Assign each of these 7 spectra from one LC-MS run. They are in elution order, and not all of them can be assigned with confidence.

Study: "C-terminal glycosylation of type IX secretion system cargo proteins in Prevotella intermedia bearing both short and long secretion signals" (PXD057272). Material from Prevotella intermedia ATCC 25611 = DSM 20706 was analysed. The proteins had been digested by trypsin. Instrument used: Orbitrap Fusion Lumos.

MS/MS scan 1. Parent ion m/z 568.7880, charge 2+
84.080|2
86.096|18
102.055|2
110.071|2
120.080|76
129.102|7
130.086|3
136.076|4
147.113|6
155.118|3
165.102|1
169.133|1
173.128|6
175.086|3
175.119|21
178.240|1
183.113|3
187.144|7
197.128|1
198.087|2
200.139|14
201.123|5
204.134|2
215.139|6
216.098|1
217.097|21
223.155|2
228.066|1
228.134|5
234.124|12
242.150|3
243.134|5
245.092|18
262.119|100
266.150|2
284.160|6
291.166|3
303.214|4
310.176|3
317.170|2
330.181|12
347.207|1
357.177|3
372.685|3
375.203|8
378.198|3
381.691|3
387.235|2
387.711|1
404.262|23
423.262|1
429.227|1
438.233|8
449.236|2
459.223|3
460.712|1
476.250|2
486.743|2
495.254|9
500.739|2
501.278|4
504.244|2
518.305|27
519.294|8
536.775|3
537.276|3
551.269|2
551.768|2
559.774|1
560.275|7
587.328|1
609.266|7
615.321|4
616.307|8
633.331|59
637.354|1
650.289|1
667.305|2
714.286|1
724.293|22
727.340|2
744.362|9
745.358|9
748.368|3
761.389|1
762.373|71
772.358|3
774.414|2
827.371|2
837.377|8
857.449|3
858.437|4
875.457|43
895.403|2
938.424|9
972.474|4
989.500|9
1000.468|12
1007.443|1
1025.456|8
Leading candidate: FNIEN[+0.9840]NTKR
Probability correct: 0.75
Next best: FNIENN[+0.9840]TKR 0.25
The fragments leave the site open.
Fragment ions (top candidate):
| m/z | ion |
|---|---|
| 175.119 | y(1) |
| 303.214 | y(2) |
| 404.262 | y(3) |
| 518.305 | y(4) |
| 633.331 | y(5) |
| 317.170 | y(5)++ |
| 762.373 | y(6) |
| 381.691 | y(6)++ |
| 875.457 | y(7) |
| 438.233 | y(7)++ |
| 989.500 | y(8) |
| 495.254 | y(8)++ |
| 262.119 | b(2) |
| 375.203 | b(3) |
| 504.244 | b(4) |
| 387.235 | y(3)-NH3 |
| 501.278 | y(4)-NH3 |
| 615.321 | y(5)-H2O |
| 616.307 | y(5)-NH3 |
| 744.362 | y(6)-H2O |
| 372.685 | y(6)-H2O++ |
| 857.449 | y(7)-H2O |
| 858.437 | y(7)-NH3 |
| 429.227 | y(7)-H2O++ |
| 972.474 | y(8)-NH3 |
| 486.743 | y(8)-NH3++ |
| 245.092 | b(2)-NH3 |
| 234.124 | a(2) |
| 347.207 | a(3) |
| 476.250 | a(4) |
| 560.275 | prec-NH3++ |
| 198.087 | internal NT-H2O |
| 200.139 | internal NI-CO |
| 215.139 | internal IE-CO |
| 216.098 | internal NT |
| 228.134 | internal NI |
| 243.134 | internal IE |
| 357.177 | internal NIE |
| 459.223 | internal N[+0.9840]NTK |
| 84.080 | imm K-NH3 |
| 86.096 | imm L/I |
| 102.055 | imm E |
| 120.080 | imm F |

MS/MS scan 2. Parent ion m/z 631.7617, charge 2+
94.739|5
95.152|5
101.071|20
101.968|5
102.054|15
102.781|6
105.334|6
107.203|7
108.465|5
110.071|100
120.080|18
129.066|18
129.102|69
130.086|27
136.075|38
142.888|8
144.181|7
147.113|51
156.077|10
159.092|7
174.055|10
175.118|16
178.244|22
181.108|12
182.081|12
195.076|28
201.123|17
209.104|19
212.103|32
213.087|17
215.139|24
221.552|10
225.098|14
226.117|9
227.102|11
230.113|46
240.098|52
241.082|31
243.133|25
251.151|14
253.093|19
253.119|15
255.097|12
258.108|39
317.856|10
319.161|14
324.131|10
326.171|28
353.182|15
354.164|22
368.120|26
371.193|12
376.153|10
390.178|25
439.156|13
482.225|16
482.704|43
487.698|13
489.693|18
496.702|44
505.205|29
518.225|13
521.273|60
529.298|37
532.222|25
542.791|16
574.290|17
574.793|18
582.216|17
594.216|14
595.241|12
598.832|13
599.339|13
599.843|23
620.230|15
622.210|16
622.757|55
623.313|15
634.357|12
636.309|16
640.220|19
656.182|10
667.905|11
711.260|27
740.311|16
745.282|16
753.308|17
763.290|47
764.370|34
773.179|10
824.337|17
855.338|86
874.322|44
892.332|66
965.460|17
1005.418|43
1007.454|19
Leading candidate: QEIEE[+14.0157]DDHAY
Probability correct: 0.90
Next best: -
Monoisotopic mass: 1261.5099 Da
Error: -0.8 ppm
Bonds covered: 8 of 9
Residues whose order the peaks leave open: Q1-E2
Fragment ions:
| m/z | ion |
|---|---|
| 182.081 | y(1) |
| 253.119 | y(2) |
| 390.178 | y(3) |
| 505.205 | y(4) |
| 620.230 | y(5) |
| 763.290 | y(6) |
| 892.332 | y(7) |
| 1005.418 | y(8) |
| 258.108 | b(2) |
| 371.193 | b(3) |
| 745.282 | y(6)-H2O |
| 874.322 | y(7)-H2O |
| 240.098 | b(2)-H2O |
| 241.082 | b(2)-NH3 |
| 353.182 | b(3)-H2O |
| 354.164 | b(3)-NH3 |
| 482.225 | b(4)-H2O |
| 740.311 | b(6)-H2O |
| 855.338 | b(7)-H2O |
| 496.702 | b(8)-H2O++ |
| 532.222 | b(9)-H2O++ |
| 101.071 | a(1) |
| 230.113 | a(2) |
| 622.757 | prec-H2O++ |
| 181.108 | internal HA-CO |
| 209.104 | internal HA |
| 215.139 | internal EI-CO |
| 225.098 | internal DH-CO |
| 243.133 | internal EI |
| 253.093 | internal DH |
| 324.131 | internal DHA |
| 368.120 | internal DDH |
| 439.156 | internal DDHA |
| 102.054 | imm E |
| 110.071 | imm H |
| 136.075 | imm Y |

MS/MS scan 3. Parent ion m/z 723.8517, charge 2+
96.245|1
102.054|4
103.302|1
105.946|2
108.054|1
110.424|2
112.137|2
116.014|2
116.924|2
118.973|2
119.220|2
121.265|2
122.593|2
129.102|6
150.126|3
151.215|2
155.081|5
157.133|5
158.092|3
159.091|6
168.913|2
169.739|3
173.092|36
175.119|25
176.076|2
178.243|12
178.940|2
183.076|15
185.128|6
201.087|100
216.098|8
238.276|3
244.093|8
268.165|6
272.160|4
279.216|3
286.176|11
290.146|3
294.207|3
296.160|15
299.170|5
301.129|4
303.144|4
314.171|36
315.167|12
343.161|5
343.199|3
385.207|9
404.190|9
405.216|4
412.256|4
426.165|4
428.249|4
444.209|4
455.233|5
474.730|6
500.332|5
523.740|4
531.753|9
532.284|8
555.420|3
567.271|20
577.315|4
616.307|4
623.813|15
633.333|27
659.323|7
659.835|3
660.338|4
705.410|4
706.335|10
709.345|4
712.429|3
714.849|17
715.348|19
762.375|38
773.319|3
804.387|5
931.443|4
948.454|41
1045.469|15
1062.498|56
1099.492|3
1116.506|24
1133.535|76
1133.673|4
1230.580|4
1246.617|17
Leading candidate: [+42.0106]-SAIANWETKNDR
Probability correct: 0.85
Next best: other 0.15
Monoisotopic mass: 1445.6899 Da
Error: -0.7 ppm
Bonds covered: 10 of 11
Residues whose order the peaks leave open: S1-A2
Fragment ions:
| m/z | ion |
|---|---|
| 175.119 | y(1) |
| 290.146 | y(2) |
| 404.190 | y(3) |
| 532.284 | y(4) |
| 633.333 | y(5) |
| 762.375 | y(6) |
| 948.454 | y(7) |
| 474.730 | y(7)++ |
| 1062.498 | y(8) |
| 531.753 | y(8)++ |
| 1133.535 | y(9) |
| 567.271 | y(9)++ |
| 1246.617 | y(10) |
| 623.813 | y(10)++ |
| 201.087 | b(2) |
| 314.171 | b(3) |
| 385.207 | b(4) |
| 158.092 | y(1)-NH3 |
| 616.307 | y(5)-NH3 |
| 1045.469 | y(8)-NH3 |
| 1116.506 | y(9)-NH3 |
| 183.076 | b(2)-H2O |
| 296.160 | b(3)-H2O |
| 102.054 | a(1) |
| 173.092 | a(2) |
| 286.176 | a(3) |
| 714.849 | prec-H2O++ |
| 157.133 | internal AI-CO |
| 185.128 | internal AI |
| 299.170 | internal IAN |
| 301.129 | internal NW |
| 159.091 | imm W |
| 715.348 | prec-H2O++ iso1 |

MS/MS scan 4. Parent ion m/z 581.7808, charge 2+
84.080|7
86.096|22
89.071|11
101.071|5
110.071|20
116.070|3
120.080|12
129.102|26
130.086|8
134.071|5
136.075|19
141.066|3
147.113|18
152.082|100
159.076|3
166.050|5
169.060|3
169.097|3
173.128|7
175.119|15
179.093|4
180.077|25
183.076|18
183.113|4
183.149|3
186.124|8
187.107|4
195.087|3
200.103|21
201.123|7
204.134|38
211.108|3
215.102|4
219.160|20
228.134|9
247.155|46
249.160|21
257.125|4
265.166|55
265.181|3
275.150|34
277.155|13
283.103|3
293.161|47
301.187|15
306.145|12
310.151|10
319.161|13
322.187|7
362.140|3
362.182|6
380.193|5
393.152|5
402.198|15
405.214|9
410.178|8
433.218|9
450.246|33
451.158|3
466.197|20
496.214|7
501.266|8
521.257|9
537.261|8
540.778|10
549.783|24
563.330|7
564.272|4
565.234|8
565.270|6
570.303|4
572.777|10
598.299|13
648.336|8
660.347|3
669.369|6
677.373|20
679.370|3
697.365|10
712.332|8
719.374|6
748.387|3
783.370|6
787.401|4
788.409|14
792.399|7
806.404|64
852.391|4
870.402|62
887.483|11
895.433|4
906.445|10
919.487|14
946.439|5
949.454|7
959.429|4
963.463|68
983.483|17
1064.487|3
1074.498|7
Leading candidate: [+42.0106]-HISAFVM[+15.9949]DGK
Probability correct: 0.85
Next best: other 0.15
Monoisotopic mass: 1161.5488 Da
Error: -1.5 ppm
Bonds covered: 9 of 9
Residues whose order the peaks leave open: none
Fragment ions:
| m/z | ion |
|---|---|
| 147.113 | y(1) |
| 204.134 | y(2) |
| 319.161 | y(3) |
| 466.197 | y(4) |
| 565.270 | y(5) |
| 712.332 | y(6) |
| 783.370 | y(7) |
| 870.402 | y(8) |
| 983.483 | y(9) |
| 180.077 | b(1) |
| 293.161 | b(2) |
| 380.193 | b(3) |
| 598.299 | b(5) |
| 697.365 | b(6) |
| 959.429 | b(8) |
| 129.102 | y(1)-H2O |
| 130.086 | y(1)-NH3 |
| 186.124 | y(2)-H2O |
| 187.107 | y(2)-NH3 |
| 402.198 | y(4)-CH4SO |
| 501.266 | y(5)-CH4SO |
| 648.336 | y(6)-CH4SO |
| 719.374 | y(7)-CH4SO |
| 806.404 | y(8)-CH4SO |
| 852.391 | y(8)-H2O |
| 919.487 | y(9)-CH4SO |
| 275.150 | b(2)-H2O |
| 362.182 | b(3)-H2O |
| 433.218 | b(4)-H2O |
| 895.433 | b(8)-CH4SO |
| 152.082 | a(1) |
| 265.166 | a(2) |
| 570.303 | a(5) |
| 669.369 | a(6) |
| 549.783 | prec-CH4SO++ |
| 572.777 | prec-H2O++ |
| 141.066 | internal SA-H2O |
| 159.076 | internal SA |
| 173.128 | internal IS-CO |
| 183.113 | internal IS-H2O |
| 201.123 | internal IS |
| 306.145 | internal SAF |
| 362.140 | internal VM[+15.9949]D |
| 405.214 | internal SAFV |
| 84.080 | imm K-NH3 |
| 86.096 | imm L/I |
| 110.071 | imm H |
| 120.080 | imm F |

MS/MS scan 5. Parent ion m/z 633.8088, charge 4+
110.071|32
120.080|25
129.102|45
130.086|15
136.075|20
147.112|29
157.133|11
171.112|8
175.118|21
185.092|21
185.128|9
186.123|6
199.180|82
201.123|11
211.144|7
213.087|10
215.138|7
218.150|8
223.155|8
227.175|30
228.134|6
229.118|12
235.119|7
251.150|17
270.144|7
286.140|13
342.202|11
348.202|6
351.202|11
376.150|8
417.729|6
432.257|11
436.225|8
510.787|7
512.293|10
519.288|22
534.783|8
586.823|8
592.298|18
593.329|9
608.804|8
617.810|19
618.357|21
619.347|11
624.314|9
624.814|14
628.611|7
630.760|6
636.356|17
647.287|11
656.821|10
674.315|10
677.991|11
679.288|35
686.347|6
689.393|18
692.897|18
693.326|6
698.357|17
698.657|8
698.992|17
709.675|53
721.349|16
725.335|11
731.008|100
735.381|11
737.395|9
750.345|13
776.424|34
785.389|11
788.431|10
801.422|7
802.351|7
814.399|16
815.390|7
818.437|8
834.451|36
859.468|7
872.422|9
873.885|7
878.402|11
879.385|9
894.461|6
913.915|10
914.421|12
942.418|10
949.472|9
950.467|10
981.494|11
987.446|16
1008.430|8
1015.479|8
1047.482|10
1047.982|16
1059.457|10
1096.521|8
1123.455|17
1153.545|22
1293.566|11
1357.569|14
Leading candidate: LLDPPLHE[+14.0157]FVPHDEEGQEAM[+15.9949]AK
Probability correct: 0.90
Next best: -
Monoisotopic mass: 2531.2002 Da
Error: +2.3 ppm
Bonds covered: 16 of 21
Residues whose order the peaks leave open: P5-L6, F9-V10, Q17-E18, A19-M20
Fragment ions:
| m/z | ion |
|---|---|
| 147.112 | y(1) |
| 218.150 | y(2) |
| 436.225 | y(4) |
| 693.326 | y(6) |
| 750.345 | y(7) |
| 879.385 | y(8) |
| 1008.430 | y(9) |
| 1123.455 | y(10) |
| 630.760 | y(11)++ |
| 1357.569 | y(12) |
| 679.288 | y(12)++ |
| 802.351 | y(14)++ |
| 873.885 | y(15)++ |
| 942.418 | y(16)++ |
| 628.611 | y(16)+++ |
| 1047.482 | y(18)++ |
| 698.657 | y(18)+++ |
| 731.008 | y(19)+++ |
| 227.175 | b(2) |
| 342.202 | b(3) |
| 129.102 | y(1)-H2O |
| 130.086 | y(1)-NH3 |
| 201.123 | y(2)-NH3 |
| 686.347 | y(7)-CH4SO |
| 815.390 | y(8)-CH4SO |
| 1059.457 | y(10)-CH4SO |
| 1293.566 | y(12)-CH4SO |
| 647.287 | y(12)-CH4SO++ |
| 1015.479 | y(18)-CH4SO++ |
| 199.180 | a(2) |
| 617.810 | prec-CH4SO++++ |
| 348.202 | internal PLH |
| 735.381 | internal PPLHE[+14.0157]F |
| 737.395 | internal PLHE[+14.0157]FV |
| 110.071 | imm H |
| 120.080 | imm F |
| 698.992 | y(18)+++ iso1 |
| 1047.982 | y(18)++ iso1 |

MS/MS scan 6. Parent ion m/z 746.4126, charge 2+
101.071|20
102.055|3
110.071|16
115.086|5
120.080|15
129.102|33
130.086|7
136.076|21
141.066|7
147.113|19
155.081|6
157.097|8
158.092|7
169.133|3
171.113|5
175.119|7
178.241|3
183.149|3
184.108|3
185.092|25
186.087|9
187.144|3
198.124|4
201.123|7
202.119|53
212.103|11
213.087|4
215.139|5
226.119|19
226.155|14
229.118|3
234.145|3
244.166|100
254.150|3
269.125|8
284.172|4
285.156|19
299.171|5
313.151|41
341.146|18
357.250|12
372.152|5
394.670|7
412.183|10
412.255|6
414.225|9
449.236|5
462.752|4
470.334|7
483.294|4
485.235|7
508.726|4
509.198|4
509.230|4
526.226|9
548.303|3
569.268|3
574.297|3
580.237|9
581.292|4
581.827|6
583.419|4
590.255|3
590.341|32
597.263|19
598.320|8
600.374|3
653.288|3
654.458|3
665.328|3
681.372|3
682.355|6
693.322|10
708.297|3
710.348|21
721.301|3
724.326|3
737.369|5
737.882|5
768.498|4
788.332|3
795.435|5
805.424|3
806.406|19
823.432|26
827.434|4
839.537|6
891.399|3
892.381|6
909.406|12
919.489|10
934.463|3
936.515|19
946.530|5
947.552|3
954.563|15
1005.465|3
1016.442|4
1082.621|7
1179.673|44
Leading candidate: [+26.0157]-TGQPQDANAILIPK
Probability correct: 0.80
Next best: other 0.20
Fragment ions:
| m/z | ion |
|---|---|
| 147.113 | y(1) |
| 244.166 | y(2) |
| 357.250 | y(3) |
| 470.334 | y(4) |
| 583.419 | y(5) |
| 654.458 | y(6) |
| 768.498 | y(7) |
| 839.537 | y(8) |
| 954.563 | y(9) |
| 1082.621 | y(10) |
| 1179.673 | y(11) |
| 590.341 | y(11)++ |
| 185.092 | b(2) |
| 313.151 | b(3) |
| 653.288 | b(6) |
| 724.326 | b(7) |
| 909.406 | b(9) |
| 129.102 | y(1)-H2O |
| 130.086 | y(1)-NH3 |
| 226.155 | y(2)-H2O |
| 581.827 | y(11)-NH3++ |
| 891.399 | b(9)-H2O |
| 892.381 | b(9)-NH3 |
| 1005.465 | b(10)-NH3 |
| 157.097 | a(2) |
| 285.156 | a(3) |
| 299.171 | internal NAI |
| 341.146 | internal PQD |
| 372.152 | internal DANA |
| 412.183 | internal PQDA |
| 412.255 | internal NAIL |
| 526.226 | internal PQDAN |
| 597.263 | internal PQDANA |
| 101.071 | imm Q |

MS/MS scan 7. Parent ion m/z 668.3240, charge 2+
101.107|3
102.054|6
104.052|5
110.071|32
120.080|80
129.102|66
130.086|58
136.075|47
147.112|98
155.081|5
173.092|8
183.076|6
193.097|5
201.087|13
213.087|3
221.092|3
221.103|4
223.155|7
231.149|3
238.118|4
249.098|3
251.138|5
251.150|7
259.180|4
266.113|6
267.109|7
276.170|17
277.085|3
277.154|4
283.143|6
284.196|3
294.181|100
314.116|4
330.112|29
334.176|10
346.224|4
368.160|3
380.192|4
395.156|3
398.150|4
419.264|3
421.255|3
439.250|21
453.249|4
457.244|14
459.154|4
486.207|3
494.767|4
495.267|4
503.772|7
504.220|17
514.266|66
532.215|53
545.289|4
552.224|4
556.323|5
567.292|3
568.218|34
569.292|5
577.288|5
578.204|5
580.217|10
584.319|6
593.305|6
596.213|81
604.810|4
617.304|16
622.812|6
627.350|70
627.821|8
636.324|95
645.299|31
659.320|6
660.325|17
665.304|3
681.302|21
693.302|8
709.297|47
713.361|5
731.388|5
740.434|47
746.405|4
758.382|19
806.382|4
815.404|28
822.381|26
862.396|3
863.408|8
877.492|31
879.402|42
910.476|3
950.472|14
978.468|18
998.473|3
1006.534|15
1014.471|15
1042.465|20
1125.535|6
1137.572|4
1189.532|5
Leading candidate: [-18.0106]-EAM[+15.9949]EHILGYFK
Probability correct: 0.75
Next best: other 0.25
Fragment ions:
| m/z | ion |
|---|---|
| 147.112 | y(1) |
| 294.181 | y(2) |
| 457.244 | y(3) |
| 514.266 | y(4) |
| 627.350 | y(5) |
| 740.434 | y(6) |
| 877.492 | y(7) |
| 439.250 | y(7)++ |
| 1006.534 | y(8) |
| 503.772 | y(8)++ |
| 577.288 | y(9)++ |
| 183.076 | b(2) |
| 330.112 | b(3) |
| 459.154 | b(4) |
| 596.213 | b(5) |
| 709.297 | b(6) |
| 822.381 | b(7) |
| 879.402 | b(8) |
| 1042.465 | b(9) |
| 1189.532 | b(10) |
| 129.102 | y(1)-H2O |
| 130.086 | y(1)-NH3 |
| 276.170 | y(2)-H2O |
| 277.154 | y(2)-NH3 |
| 494.767 | y(8)-H2O++ |
| 545.289 | y(9)-CH4SO++ |
| 266.113 | b(3)-CH4SO |
| 395.156 | b(4)-CH4SO |
| 532.215 | b(5)-CH4SO |
| 578.204 | b(5)-H2O |
| 645.299 | b(6)-CH4SO |
| 758.382 | b(7)-CH4SO |
| 815.404 | b(8)-CH4SO |
| 978.468 | b(9)-CH4SO |
| 1125.535 | b(10)-CH4SO |
| 155.081 | a(2) |
| 568.218 | a(5) |
| 681.302 | a(6) |
| 1014.471 | a(9) |
| 636.324 | prec-CH4SO++ |
| 659.320 | prec-H2O++ |
| 193.097 | internal GY-CO |
| 221.092 | internal GY |
| 223.155 | internal HI-CO |
| 249.098 | internal EH-H2O |
| 251.150 | internal HI |
| 267.109 | internal EH |
| 277.085 | internal M[+15.9949]E |
| 284.196 | internal ILG |
| 334.176 | internal LGY |
| 368.160 | internal GYF |
| 380.192 | internal EHI |
| 421.255 | internal HILG |
| 101.107 | imm K |
| 102.054 | imm E |
| 104.052 | imm M |
| 110.071 | imm H |
| 120.080 | imm F |
| 136.075 | imm Y |
| 495.267 | y(8)-H2O++ iso1 |